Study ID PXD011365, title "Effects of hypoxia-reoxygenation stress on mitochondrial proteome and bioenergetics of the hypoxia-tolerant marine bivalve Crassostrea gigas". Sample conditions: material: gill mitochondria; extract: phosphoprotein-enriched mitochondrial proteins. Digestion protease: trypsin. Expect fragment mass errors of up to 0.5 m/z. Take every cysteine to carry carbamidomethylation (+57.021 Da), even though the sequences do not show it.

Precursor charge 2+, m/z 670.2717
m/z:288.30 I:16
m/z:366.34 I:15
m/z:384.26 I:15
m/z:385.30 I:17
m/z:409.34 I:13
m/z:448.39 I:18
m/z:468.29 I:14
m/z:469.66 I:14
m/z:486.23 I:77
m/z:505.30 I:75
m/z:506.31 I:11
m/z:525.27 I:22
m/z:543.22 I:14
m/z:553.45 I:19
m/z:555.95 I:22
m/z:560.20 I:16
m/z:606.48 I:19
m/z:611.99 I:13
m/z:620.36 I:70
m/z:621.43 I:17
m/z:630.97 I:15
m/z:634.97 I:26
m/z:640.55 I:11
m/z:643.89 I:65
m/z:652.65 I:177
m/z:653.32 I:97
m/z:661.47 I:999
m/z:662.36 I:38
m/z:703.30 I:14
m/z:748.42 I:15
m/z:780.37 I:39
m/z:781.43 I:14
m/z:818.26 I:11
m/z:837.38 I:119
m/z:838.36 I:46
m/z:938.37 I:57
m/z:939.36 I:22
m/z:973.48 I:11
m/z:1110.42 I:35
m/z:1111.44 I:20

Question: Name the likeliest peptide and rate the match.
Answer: QTGDTGCDGCLR
Est. probability: 99%

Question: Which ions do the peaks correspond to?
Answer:
* 505.30 = y4
* 620.36 = y5
* 780.37 = y6
* 837.38 = y7
* 938.37 = y8
* 1110.42 = y10
* 555.95 = y10^2+
* 486.23 = b5-NH3
* 661.47 = precursor-H2O^2+
* 506.31 = y4 isotope
* 621.43 = y5 isotope
* 781.43 = y6 isotope
* 838.36 = y7 isotope
* 939.36 = y8 isotope
* 1111.44 = y10 isotope

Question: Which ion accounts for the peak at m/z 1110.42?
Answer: Ion y10 is the peak at m/z 1110.42: the last 10 residues (GDTGCDGCLR), charge 1+.

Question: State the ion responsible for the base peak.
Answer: The signal at m/z 661.47 corresponds to precursor-H2O^2+, namely the whole peptide after loss of water.

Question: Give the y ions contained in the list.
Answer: y4, y5, y6, y7, y8 and y10.

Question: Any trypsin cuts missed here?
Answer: No.